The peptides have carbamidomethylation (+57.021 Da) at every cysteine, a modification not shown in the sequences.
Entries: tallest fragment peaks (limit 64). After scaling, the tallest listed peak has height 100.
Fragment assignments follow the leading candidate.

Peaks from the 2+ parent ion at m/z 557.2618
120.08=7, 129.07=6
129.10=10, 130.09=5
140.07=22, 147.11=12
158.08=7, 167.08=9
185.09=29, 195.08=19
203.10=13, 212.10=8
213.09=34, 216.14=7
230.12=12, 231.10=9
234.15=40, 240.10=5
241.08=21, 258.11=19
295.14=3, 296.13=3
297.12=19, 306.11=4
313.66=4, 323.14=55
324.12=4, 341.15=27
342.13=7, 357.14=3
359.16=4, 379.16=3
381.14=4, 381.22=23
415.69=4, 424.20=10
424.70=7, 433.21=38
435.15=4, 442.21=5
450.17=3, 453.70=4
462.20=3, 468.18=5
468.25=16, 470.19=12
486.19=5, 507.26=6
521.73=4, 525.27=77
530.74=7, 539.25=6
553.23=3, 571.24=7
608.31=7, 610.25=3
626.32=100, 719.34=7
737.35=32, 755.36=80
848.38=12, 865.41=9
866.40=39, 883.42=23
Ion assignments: 147.11 is y1 +K, 234.15 is y2 +S, 381.22 is y3 +F, 468.25 is y4 +S, 525.27 is y5 +G, 626.32 is y6 +T, 313.66 is y6²⁺, 755.36 is y7 +E, 883.42 is y8 +Q, 442.21 is y8²⁺, 231.10 is b2 +ET, 359.16 is b3 +Q, 129.10 is y1-H2O, 130.09 is y1-NH3, 216.14 is y2-H2O, 507.26 is y5-H2O, 608.31 is y6-H2O, 737.35 is y7-H2O, 865.41 is y8-H2O, 866.40 is y8-NH3, 433.21 is y8-H2O²⁺, 213.09 is b2-H2O, 341.15 is b3-H2O, 342.13 is b3-NH3, 470.19 is b4-H2O, 571.24 is b5-H2O, 203.10 is a2, 212.10 is int TQ-H2O, 230.12 is int TQ, 240.10 is int QE-H2O, 258.11 is int QE, 379.16 is int GSFS, 120.08 is Imm-F
Interpretation: ETQETGSFSK
ID confidence: 0.99
Other contenders: n/a
Elemental formula: C46H72N12O20 | Monoisotopic mass: 1112.4986 Da | Precursor error: +9.4 ppm | Protein: N-acetylglucosamine-1-phosphodiester alpha-N-acetylglucosaminidase (NAGPA, Q9UK23) | Location: 223-232

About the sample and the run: This one is from Homo sapiens. Frag. method: HCD.